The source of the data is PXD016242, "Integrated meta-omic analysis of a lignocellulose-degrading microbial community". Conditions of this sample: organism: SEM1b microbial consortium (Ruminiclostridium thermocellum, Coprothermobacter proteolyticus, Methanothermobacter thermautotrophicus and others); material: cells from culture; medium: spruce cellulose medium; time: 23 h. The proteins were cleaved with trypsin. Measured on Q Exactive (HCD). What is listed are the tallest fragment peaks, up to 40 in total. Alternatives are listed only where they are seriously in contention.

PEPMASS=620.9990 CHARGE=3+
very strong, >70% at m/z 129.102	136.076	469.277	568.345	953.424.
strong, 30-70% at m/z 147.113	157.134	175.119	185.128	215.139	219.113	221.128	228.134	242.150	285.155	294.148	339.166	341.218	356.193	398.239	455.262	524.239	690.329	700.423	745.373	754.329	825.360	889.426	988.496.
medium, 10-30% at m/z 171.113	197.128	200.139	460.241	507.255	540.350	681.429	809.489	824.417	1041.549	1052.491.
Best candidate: LAGGVAVIQVGAATETEM(ox)K [99%]
Modified residues: oxidation on M18; Elemental formula: C79H137N21O28S; Calculated monoisotopic mass: 1859.9663 Da; Cleavages seen: 13 of 18; From protein: Chaperonin GroEL (groEL, P48212); Position in protein: 370-388; Organism: Acetivibrio thermocellus; Observed mass: 1859.975 Da
Fragment annotation: 129.102 [y1-H2O]; 147.113 [y1]; 157.134 [a2]; 171.113 [VA internal]; 185.128 [b2]; 200.139 [QV-CO internal]; 228.134 [QV internal]; 242.150 [b3]; 285.155 [QVG internal]; 294.148 [y2]; 341.218 [VIQ internal]; 356.193 [QVGA internal]; 398.239 [b5]; 460.241 [y4-CH4SO]; 469.277 [b6]; 524.239 [y4]; 540.350 [a7]; 568.345 [b7]; 681.429 [b8]; 690.329 [y6-CH4SO]; 754.329 [y6]; 809.489 [b9]; 825.360 [y7]; 889.426 [y9-CH4SO]; 953.424 [y9]; 988.496 [y10-CH4SO]; 1052.491 [y10]